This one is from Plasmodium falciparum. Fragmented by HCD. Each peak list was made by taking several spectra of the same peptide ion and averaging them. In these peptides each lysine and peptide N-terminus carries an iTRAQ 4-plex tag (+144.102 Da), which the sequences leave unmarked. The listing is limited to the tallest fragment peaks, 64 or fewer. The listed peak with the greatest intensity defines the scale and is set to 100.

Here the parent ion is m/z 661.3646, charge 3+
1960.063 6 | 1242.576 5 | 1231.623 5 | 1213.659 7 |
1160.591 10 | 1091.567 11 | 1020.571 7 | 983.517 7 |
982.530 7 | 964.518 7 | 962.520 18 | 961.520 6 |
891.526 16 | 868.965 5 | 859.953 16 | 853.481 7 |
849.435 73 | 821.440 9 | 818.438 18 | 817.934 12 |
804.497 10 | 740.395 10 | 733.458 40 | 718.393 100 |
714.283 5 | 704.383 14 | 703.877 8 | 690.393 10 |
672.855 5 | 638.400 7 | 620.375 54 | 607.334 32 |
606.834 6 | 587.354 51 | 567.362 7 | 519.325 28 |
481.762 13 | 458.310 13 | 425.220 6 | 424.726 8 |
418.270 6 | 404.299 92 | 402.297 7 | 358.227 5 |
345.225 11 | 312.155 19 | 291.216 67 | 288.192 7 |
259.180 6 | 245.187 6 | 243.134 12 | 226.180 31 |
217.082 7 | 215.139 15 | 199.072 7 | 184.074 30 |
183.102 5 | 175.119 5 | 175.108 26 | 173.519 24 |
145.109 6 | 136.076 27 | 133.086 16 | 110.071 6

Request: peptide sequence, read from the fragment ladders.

With a charge of 3+, the precursor at m/z 661.3646 amounts to 1981.072 Da as a neutral molecule.

y series, C-terminal end first, starting from the mass of water plus a proton (19.018):
y1 291.216: +272.198 = K(+144.10)
y2 404.299: +113.083 = L/I
y3 519.325: +115.026 = D
y4 620.375: +101.050 = T
y5 733.458: +113.083 = L/I
y6 804.497: +71.039 = A
y7 891.526: +87.029 = S
y8 1020.571: +129.045 = E
Intact peptide (MH+) less the final y ion: 961.51 = an open gap

We read the b series from the N-terminus, starting from a proton (1.007):
b2 345.225: +344.218 = a gap consistent with L/I + S, or T + V, after taking off the terminal +144.10
b3 458.310: +113.085 = L/I
b4 587.354: +129.044 = E
b5 718.393: +131.039 = M
b6 849.435: +131.042 = M
b7 962.520: +113.085 = L/I
b8 1091.567: +129.047 = E

So far the sequence reads <344.218>LEMMLESALTDLK, with masses in place of the unread parts. Any L could be I.

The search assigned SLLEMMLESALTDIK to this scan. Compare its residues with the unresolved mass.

344.218 Da is [+144.1021]-SL, whose residues add up to 344.218.
Calculated mass 1981.072 Da; observed 1981.072 Da.

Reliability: 99%
Marked peaks: 291.22 (y1), 404.30 (y2), 519.33 (y3), 620.38 (y4), 733.46 (y5), 804.50 (y6), 891.53 (y7), 1020.57 (y8), 345.23 (b2), 458.31 (b3), 587.35 (b4), 718.39 (b5), 849.44 (b6), 962.52 (b7), 1091.57 (b8), 358.23 (y5-H2O(2+)), 1160.59 (b9-H2O), 1231.62 (b10-H2O), 690.39 (a5), 821.44 (a6), 199.07 (int(ES-H2O)), 215.14 (int(LT)), 217.08 (int(ES)), 243.13 (int(LE)), 145.11 (intact tag)